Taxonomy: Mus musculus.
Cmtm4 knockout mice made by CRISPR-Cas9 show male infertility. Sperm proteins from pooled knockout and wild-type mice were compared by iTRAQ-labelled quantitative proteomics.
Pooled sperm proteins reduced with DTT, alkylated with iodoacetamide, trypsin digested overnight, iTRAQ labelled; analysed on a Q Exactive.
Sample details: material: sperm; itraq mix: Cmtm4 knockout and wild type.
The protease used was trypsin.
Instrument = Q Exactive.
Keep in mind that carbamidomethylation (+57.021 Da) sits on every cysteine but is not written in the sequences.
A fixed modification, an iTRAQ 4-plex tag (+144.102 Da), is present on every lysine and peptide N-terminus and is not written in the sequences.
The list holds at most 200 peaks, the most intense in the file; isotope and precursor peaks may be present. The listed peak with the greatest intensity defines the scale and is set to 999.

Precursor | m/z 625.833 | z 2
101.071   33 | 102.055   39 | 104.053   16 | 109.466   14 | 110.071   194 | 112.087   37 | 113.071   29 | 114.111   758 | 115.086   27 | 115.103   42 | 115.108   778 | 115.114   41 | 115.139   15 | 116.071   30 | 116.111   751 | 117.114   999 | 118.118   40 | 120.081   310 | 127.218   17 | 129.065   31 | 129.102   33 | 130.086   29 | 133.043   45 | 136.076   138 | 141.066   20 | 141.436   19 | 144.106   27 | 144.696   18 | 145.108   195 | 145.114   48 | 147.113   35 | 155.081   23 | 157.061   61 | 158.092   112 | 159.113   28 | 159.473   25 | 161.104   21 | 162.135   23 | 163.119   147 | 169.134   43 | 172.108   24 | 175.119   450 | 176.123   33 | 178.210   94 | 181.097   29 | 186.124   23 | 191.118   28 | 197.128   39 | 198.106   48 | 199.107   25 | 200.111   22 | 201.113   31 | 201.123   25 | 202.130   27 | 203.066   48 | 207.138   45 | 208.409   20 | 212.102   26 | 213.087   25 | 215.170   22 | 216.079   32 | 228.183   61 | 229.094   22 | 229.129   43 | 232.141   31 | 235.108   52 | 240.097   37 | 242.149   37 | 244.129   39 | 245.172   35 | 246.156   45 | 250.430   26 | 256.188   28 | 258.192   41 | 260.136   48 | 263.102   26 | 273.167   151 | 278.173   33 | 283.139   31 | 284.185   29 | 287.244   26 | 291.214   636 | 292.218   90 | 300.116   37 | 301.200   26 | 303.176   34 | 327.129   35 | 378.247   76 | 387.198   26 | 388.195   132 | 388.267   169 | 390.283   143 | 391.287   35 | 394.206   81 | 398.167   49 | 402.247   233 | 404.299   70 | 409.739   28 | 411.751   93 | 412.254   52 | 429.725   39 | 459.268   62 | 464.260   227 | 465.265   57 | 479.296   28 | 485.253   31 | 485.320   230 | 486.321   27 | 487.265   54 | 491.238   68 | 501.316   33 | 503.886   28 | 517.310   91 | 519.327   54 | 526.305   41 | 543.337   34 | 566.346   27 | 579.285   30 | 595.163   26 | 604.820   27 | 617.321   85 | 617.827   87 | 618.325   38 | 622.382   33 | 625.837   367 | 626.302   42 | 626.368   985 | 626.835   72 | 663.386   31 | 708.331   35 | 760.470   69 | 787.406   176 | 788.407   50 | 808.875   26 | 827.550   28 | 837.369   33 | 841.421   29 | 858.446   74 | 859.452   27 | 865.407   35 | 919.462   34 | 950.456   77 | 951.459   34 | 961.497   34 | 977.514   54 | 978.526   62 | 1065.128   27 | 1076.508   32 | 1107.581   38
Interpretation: RLEEDAFAR [very strong]
PTMs: only the fixed ones
Formula: C51[13C]3H87N16[15N]O17
Bonds covered: 8 of 8
Protein: Sperm flagellar protein 2 (Spef2, Q8C9J3)
Location: 239-247
Measured neutral mass: 1249.651 Da
Matched peaks: 175.119 y1 +R, 246.156 y2 +A, 464.260 y4 +AF, 579.285 y5 +D, 708.331 y6 +E, 837.369 y7 +E, 950.456 y8 +L, 543.337 b3 +RLE, 787.406 b5 +ED, 394.206 b5^2+, 858.446 b6 +A, 429.725 b6^2+, 158.092 y1-NH3, 229.129 y2-NH3, 526.305 b3-NH3, 841.421 b6-NH3, 617.321 parent-NH3^2+, 625.837 parent^2+, 102.055 imm. E, 112.087 imm. R-NH3, 120.081 imm. F, 145.108 whole tag, 114.111 reporter, 115.103 reporter, 115.108 reporter, 115.114 reporter, 116.111 reporter, 117.114 reporter, 118.118 reporter isotope, 176.123 y1 isotope, 465.265 y4 isotope, 617.827 parent-NH3^2+ isotope, 618.325 parent-NH3^2+ 2nd isotope, 788.407 b5 isotope, 859.452 b6 isotope, 951.459 y8 isotope